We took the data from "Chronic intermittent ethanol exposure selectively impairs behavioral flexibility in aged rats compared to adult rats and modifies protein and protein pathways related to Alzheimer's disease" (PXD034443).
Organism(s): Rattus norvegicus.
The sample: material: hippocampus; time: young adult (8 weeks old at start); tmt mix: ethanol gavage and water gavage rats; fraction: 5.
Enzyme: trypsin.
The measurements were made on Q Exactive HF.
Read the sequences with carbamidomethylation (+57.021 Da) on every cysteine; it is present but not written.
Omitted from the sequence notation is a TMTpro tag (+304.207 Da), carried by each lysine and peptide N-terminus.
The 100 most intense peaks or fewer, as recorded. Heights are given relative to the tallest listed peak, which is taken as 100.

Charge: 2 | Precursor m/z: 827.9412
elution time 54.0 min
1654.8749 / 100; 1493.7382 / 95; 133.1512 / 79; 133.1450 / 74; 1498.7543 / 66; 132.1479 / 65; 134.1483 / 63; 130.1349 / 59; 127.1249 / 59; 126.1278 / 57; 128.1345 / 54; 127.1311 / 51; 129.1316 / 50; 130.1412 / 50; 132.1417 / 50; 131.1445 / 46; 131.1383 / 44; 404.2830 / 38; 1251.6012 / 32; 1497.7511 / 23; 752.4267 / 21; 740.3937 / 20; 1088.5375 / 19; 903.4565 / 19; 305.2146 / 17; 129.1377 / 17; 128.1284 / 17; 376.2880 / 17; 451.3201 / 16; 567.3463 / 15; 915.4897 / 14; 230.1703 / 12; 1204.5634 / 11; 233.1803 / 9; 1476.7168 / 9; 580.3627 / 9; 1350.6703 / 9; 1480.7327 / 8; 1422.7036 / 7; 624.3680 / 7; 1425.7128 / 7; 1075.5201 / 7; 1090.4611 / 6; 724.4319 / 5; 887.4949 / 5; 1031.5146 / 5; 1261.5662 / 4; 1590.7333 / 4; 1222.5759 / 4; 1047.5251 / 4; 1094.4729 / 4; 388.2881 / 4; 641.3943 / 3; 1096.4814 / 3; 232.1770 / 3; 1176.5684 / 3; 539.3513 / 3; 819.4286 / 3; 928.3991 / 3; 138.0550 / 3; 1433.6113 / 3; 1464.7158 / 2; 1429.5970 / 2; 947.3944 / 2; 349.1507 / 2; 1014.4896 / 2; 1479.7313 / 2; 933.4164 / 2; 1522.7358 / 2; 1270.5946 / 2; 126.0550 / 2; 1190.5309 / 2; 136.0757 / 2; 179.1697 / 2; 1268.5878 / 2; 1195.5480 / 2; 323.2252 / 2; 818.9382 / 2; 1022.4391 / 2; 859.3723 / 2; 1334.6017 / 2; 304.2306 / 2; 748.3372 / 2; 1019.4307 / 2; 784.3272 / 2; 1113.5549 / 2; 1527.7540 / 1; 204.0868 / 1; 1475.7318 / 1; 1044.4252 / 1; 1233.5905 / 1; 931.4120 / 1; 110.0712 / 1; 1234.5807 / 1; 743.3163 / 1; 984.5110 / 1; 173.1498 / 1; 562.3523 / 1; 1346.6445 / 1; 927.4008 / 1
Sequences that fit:
* VYGQYCEK 0.99
Monoisotopic mass: 1653.8682 Da
Mass error: -0.2 ppm
Backbone bonds with an ion: 7 of 7
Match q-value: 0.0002
Protein match: Integrin beta (Itgb8, A0ABK0L719)
Protein positions: 540-547
Measured neutral mass: 1653.868 Da
Assignments:
ion	m/z
reporter	126.1278
reporter	127.1249
reporter	127.1311
reporter	128.1284
reporter	128.1345
reporter	129.1316
reporter	129.1377
reporter	130.1349
reporter	130.1412
reporter	131.1383
reporter	131.1445
reporter	132.1417
reporter	132.1479
reporter	133.1450
reporter	133.1512
reporter	134.1483
imm. Y	136.0757
whole tag	305.2146
internal-YGQ	349.1507
a1	376.2880
b1	404.2830
y1	451.3201
a2	539.3513
y2-H2O	562.3523
b2	567.3463
y2	580.3627
b3	624.3680
a4	724.4319
y3	740.3937
b4	752.4267
parent-H2O^2+	818.9382
parent-NH3^2+	819.4286
a5	887.4949
y4	903.4565
b5	915.4897
y5-NH3	1014.4896
y5	1031.5146
a6	1047.5251
b6	1075.5201
y6	1088.5375
a7	1176.5684
b7	1204.5634
y7-H2O	1233.5905
y7	1251.6012
parent	1654.8749